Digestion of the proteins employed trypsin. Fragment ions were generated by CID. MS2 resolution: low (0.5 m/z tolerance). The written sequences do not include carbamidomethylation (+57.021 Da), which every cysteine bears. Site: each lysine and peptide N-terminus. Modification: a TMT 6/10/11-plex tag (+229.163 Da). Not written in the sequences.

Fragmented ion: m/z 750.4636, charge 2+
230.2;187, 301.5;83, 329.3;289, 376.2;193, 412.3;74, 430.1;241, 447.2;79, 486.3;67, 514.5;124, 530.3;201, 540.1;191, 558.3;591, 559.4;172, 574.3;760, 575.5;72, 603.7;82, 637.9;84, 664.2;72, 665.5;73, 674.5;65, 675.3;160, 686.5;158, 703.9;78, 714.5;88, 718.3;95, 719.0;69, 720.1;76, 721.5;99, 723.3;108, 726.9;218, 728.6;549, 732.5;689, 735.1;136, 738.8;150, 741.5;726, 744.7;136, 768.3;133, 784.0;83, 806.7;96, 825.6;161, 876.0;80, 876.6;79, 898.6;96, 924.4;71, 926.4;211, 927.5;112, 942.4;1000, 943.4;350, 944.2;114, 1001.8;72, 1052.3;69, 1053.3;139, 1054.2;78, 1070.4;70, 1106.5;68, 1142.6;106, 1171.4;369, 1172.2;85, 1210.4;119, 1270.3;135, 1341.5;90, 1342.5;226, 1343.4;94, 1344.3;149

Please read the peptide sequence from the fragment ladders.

For the precursor at m/z 750.4636 in charge state 2+, the neutral mass is 1498.913 Da.

y ladder, read from the C-terminal end, beginning with water plus a proton (19.018):
y1 376.2: +357.2 = K(+229.16)
y3 574.3: +198.1 = tentatively P + T, or V + V, order unknown
y4 675.3: +101.0 = T
y5 732.5: +57.2 = G
y7 942.4: +209.9 = tentatively L/I + P, order unknown
y8 1070.4: +128.0 = Q
y9 1171.4: +101.0 = T
The whole peptide (MH+) lies 328.5 above the last y ion, matching V with the terminal +229.16

Series: b; read from: N-terminus; start: a proton (1.007):
b1 329.3: +328.3 = V with the terminal +229.16
b2 430.1: +100.8 = T
b3 558.3: +128.2 = Q
b5 768.3: +210.0 = tentatively L/I + P, order unknown
b6 825.6: +57.3 = G
b7 926.4: +100.8 = T
(MH+ - H2O) less the final b ion: 555.5 = an unread stretch

These singly charged ions give only part of the sequence: VTQ[210.0]GT[198.1]K.

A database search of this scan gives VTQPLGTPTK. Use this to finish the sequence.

The gap of 210.0 is PL, calculated 210.137.
The gap of 198.1 is PT, calculated 198.100.
The whole peptide comes to 1498.912 Da, against 1498.913 measured.

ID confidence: 99%
What each peak is:
ion	m/z
y1	376.2
y3	574.3
y4	675.3
y5	732.5
y7	942.4
y8	1070.4
y9	1171.4
b1	329.3
b2	430.1
b3	558.3
b5	768.3
b6	825.6
b7	926.4
y7-H2O	924.4
b2-H2O	412.3
b3-H2O	540.1
b9-H2O	1106.5
a3	530.3
parent-H2O++	741.5
b3 M+1	559.4
b7 M+1	927.5
y7 M+1	943.4